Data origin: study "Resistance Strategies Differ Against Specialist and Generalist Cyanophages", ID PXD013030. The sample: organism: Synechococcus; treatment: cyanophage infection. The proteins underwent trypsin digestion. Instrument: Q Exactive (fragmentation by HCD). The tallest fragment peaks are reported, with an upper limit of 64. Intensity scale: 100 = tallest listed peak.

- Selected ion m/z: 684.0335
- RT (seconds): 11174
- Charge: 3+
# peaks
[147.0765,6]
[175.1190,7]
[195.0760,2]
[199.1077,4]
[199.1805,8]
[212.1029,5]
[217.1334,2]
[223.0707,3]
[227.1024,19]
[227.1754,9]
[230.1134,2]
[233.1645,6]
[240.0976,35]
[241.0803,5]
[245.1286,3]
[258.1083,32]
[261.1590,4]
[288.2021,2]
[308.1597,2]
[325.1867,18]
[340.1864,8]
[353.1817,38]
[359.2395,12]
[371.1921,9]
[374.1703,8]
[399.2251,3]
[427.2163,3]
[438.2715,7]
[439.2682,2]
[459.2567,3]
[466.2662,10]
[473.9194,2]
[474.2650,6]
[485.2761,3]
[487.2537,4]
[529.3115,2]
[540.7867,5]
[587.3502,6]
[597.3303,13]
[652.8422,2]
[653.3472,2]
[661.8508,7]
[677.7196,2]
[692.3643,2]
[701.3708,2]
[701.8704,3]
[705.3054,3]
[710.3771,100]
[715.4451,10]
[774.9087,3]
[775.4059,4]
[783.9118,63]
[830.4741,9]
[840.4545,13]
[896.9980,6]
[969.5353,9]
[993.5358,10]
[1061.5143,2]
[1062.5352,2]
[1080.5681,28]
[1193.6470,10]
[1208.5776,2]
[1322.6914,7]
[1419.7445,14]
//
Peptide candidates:
1. EQLIFPEISFDKIDSIR, very strong
Chemical formula: C94H148N22O29
Calculated mass: 2049.0783 Da
Measured neutral mass: 2049.079 Da
Labelled peaks: 175.1190 y1, 288.2021 y2, 993.5358 y8, 1080.5681 y9, 540.7867 y9^2, 1193.6470 y10, 597.3303 y10^2, 1322.6914 y11, 661.8508 y11^2, 1419.7445 y12, 710.3771 y12^2, 783.9118 y13^2, 840.4545 y14^2, 896.9980 y15^2, 258.1083 b2, 371.1921 b3, 652.8422 y11-18^2, 701.3708 y12-18^2, 701.8704 y12-17^2, 774.9087 y13-18^2, 240.0976 b2-18, 241.0803 b2-17, 353.1817 b3-18, 466.2662 b4-18, 230.1134 a2, 199.1077 int PE-28, 199.1805 int LI-28, 217.1334 int FP-28, 227.1024 int PE, 227.1754 int LI, 233.1645 int IF-28, 245.1286 int FP, 261.1590 int IF, 340.1864 int PEI, 374.1703 int FPE, 427.2163 int PEIS, 487.2537 int IFPE, 653.3472 y11-18^2 isotope, 775.4059 y13-18^2 isotope